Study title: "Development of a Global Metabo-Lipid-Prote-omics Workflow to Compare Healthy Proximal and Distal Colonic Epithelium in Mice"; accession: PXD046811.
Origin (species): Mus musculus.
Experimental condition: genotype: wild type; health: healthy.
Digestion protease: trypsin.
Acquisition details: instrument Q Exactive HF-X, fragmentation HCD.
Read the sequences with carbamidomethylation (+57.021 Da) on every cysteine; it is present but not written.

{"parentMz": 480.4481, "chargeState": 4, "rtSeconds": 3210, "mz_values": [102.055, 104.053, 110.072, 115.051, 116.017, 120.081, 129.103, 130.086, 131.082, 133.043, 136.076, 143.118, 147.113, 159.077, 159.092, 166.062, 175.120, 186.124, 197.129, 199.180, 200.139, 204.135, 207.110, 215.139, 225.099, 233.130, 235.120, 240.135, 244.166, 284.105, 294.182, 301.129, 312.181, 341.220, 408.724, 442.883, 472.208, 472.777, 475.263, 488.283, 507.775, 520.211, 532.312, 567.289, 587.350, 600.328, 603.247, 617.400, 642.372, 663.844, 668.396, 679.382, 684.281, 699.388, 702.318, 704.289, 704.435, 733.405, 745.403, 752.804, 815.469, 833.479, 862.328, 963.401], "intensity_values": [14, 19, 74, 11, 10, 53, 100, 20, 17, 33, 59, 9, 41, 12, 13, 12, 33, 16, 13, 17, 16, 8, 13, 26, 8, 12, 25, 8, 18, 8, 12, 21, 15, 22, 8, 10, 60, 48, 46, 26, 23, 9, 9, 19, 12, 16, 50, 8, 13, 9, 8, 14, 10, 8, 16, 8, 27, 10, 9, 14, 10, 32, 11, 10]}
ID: [Carbamyl]-AYHPHCFTCVMCHR
Probability correct: 80%
Competing matches: none of these (20%)
Assignments: y1 at 175.12, y2 at 312.18, y3 at 472.21, y4 at 603.25, y5 at 702.32, y7 at 963.40, y10^2+ at 704.29, y11^2+ at 752.80, b1 at 115.05, b8-H2O^2+ at 520.21, M immonium at 104.05, H immonium at 110.07, F immonium at 120.08, C(cam) immonium at 133.04, Y immonium at 136.08